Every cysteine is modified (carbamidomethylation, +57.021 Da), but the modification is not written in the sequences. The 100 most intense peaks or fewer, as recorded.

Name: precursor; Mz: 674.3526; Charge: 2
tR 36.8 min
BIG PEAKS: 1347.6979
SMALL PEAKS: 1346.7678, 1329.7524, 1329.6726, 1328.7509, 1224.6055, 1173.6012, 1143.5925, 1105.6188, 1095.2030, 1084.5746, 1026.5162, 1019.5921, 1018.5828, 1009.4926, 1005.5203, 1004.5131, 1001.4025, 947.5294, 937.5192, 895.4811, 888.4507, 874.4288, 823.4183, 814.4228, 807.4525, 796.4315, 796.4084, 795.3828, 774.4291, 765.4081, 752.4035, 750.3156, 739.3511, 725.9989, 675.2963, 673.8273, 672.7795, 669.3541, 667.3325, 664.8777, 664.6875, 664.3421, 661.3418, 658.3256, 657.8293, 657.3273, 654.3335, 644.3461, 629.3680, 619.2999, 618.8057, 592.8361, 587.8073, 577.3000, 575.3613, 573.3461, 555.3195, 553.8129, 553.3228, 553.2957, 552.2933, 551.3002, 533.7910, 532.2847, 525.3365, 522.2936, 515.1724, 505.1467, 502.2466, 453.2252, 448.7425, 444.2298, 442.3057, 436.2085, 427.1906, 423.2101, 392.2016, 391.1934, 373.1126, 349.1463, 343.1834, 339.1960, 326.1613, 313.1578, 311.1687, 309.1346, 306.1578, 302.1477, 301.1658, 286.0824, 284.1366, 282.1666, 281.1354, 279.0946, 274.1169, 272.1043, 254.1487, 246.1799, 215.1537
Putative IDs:
  WRPIQDVMFR (very likely)
Mods: none | Formula: C62H94N18O14S | Error: -0.8 ppm | Bond coverage: 7 of 9 | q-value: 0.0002 | Protein: TonB-dependent outer membrane receptor ChvT (chvT, A0A0H3CCA6) | Taxon: Caulobacter vibrioides | Cleavage: one end was not made by the enzyme | Order not fixed by the main ion series: W1-R2, P3-I4
Assigned peaks: 326.1613 is b2-NH3 | 343.1834 is b2 | 423.2101 is b3-NH3 | 436.2085 is y3-NH3 | 453.2252 is y3 | 552.2933 is y4 | 553.2957 is y4 iso1 | 553.3228 is b4 | 664.3421 is b5-NH3 | 667.3325 is y5 | 795.3828 is y6 | 796.4084 is b6 | 895.4811 is b7 | 1005.5203 is y8 | 1009.4926 is b8-NH3 | 1026.5162 is b8 | 1143.5925 is y9-H2O | 1173.6012 is b9 | 1347.6979 is precursor

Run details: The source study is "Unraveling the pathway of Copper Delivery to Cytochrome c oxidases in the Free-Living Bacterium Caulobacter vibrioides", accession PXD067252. Source organism: Caulobacter vibrioides NA1000. Experimental condition: strain: NA1000; material: whole cells. Digested with trypsin. Acquisition was done on timsTOF Pro.